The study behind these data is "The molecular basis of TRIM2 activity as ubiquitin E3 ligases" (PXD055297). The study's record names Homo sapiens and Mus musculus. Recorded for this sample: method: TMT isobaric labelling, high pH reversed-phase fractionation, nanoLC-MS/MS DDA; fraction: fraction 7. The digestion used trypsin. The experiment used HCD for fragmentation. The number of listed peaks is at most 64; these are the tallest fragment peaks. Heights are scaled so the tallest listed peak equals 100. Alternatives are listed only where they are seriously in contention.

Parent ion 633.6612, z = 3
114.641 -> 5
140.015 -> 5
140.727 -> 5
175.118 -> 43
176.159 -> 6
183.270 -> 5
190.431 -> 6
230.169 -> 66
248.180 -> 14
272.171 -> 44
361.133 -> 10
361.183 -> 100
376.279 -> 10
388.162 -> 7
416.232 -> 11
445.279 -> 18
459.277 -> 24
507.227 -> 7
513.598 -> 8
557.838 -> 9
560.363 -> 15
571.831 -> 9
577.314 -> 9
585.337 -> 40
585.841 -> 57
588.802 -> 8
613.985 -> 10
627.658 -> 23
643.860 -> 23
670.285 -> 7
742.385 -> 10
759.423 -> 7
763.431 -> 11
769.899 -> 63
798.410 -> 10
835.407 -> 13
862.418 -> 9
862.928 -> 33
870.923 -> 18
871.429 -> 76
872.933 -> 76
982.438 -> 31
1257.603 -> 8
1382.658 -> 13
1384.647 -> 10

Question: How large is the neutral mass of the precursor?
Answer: M = (m/z − 1.00728) × 3 = 1897.962 Da.

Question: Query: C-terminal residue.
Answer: Arginine (R).

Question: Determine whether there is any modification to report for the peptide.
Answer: The answer is yes: a TMT 6/10/11-plex tag on the N-terminus, a TMT 6/10/11-plex tag on K5 and deamidation on N12.

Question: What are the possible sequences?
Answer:
1. (tmt)-GESGK(tmt)PGASGHN(deam)GER: very strong, 99%

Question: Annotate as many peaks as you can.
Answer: 175.118 (y1), 230.169 (tag ion), 361.183 (y3), 416.232 (b2), 459.277 (b5++), 507.227 (internal PGASGH), 571.831 (b8++), 627.658 (parent-H2O+++), 643.860 (b10++), 670.285 (y6), 742.385 (y13++), 769.899 (b12++), 798.410 (b13++), 862.928 (b14++), 982.438 (y10)

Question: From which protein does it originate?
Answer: Collagen alpha-1(III) chain (Col3a1, P08121, Mus musculus), residues 977 to 991.

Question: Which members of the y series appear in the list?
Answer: y1, y3, y6, y10 and y13.

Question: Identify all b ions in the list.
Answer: b2, b5, b8, b10, b12, b13 and b14.